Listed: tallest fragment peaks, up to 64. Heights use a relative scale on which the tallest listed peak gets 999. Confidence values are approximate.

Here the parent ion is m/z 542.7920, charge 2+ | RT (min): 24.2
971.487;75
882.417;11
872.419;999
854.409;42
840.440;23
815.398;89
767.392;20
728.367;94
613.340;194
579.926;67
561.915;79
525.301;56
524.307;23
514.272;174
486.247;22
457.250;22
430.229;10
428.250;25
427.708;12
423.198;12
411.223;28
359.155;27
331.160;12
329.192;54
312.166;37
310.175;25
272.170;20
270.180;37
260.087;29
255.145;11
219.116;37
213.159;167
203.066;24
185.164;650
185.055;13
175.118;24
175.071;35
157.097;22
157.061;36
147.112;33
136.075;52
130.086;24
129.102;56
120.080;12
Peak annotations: 175.118 (y1+), 272.170 (y2+), 329.192 (y3+), 457.250 (y4+), 514.272 (y5+), 613.340 (y6+), 728.367 (y7+), 815.398 (y8+), 872.419 (y9+), 971.487 (y10+), 486.247 (y10++), 213.159 (b2+), 270.180 (b3+), 255.145 (y2-NH3+), 312.166 (y3-NH3+), 854.409 (y9-H2O+), 427.708 (y9-H2O++), 185.164 (a2+), 129.102 (internal VG-CO), 157.097 (internal VG), 175.071 (internal SD-CO), 185.055 (internal SD-H2O), 203.066 (internal SD), 260.087 (internal GSD), 359.155 (internal VGSD)
Candidate peptides: {"LVGSDVGQGPR": "99%"}
Formula: C45H77N15O16; Calculated mass: 1083.5673 Da; Precursor mass error: +2.0 ppm; Cleavages seen: 10 of 10; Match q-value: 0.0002; Protein match: Dolichyl-phosphate-mannose--protein mannosyltransferase 2 (PMT2, P31382); Residues: 330-340; Species: Saccharomyces cerevisiae; Order not fixed by the main ion series: none

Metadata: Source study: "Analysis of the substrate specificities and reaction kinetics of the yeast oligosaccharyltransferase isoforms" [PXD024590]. The specimen is from Saccharomyces cerevisiae. Proteins were proteolysed with trypsin. The mass spectrometer used was Q Exactive, with HCD as the fragmentation method.